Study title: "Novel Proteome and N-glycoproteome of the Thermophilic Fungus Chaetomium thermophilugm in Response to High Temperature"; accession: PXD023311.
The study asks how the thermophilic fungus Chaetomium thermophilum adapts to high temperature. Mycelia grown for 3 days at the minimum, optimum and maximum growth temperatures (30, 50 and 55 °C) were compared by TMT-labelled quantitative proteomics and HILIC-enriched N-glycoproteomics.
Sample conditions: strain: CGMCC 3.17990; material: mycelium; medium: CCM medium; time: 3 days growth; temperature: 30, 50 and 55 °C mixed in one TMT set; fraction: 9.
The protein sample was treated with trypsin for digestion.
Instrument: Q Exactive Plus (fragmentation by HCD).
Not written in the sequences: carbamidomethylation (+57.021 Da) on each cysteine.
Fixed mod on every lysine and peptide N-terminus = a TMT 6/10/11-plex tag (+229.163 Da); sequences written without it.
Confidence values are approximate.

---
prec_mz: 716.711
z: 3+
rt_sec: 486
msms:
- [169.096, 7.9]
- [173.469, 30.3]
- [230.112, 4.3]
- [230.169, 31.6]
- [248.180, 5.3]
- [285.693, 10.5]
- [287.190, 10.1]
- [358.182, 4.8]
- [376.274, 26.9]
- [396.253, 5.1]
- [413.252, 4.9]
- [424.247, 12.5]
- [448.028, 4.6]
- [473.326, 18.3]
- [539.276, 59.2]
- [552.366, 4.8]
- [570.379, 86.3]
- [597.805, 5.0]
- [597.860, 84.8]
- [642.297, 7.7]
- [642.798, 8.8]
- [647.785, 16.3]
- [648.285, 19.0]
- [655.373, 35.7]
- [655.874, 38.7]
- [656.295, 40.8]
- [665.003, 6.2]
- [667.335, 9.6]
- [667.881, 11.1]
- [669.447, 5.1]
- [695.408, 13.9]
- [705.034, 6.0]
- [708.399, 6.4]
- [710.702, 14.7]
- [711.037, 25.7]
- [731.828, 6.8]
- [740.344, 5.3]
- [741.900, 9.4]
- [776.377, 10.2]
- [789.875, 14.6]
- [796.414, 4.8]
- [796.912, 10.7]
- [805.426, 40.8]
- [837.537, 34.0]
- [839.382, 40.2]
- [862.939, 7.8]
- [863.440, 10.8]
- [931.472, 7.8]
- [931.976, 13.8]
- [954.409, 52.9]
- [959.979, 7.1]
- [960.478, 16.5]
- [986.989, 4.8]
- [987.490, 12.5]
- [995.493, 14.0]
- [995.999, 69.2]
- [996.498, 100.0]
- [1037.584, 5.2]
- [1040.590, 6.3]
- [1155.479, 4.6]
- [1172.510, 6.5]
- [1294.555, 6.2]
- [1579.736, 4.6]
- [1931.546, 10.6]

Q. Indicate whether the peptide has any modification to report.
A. No.

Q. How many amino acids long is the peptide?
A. Number of residues: 17.

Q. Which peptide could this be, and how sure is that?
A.
1. GHDQGDDGSGRPAVPPK	0.99

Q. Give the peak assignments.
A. internal PA (169.096); tag ion (230.169); y3++ (285.693); b1 (287.190); internal GSGR (358.182); y1 (376.274); a2 (396.253); b2 (424.247); y2 (473.326); b3 (539.276); y3-H2O (552.366); y3 (570.379); y10++ (597.860); b11-NH3++ (647.785); b11-NH3++ M+1 (648.285); y11++ (655.373); y11++ M+1 (655.874); b11++ (656.295); b4 (667.335); y4 (669.447); precursor-H2O+++ (710.702); precursor-NH3+++ (711.037); b13-NH3++ (731.828); b13++ (740.344); b14++ (789.875); y14-H2O++ (796.414); y14-NH3++ (796.912); y14++ (805.426); y6 (837.537); b6 (839.382); y15++ (862.939); y15++ M+1 (863.440); y16++ (931.472); y16++ M+1 (931.976); b7 (954.409); b10 (1155.479); b11-NH3 (1294.555)

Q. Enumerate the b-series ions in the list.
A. b1, b2, b3, b4, b6, b7, b10, b11, b13 and b14.

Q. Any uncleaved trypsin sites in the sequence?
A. There are none.

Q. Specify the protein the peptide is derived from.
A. Protein kinase C-like (CTHT_0037100, G0S7P8, Chaetomium thermophilum), residues 85 to 101.

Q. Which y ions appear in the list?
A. y1, y2, y3, y4, y6, y10, y11, y14, y15 and y16.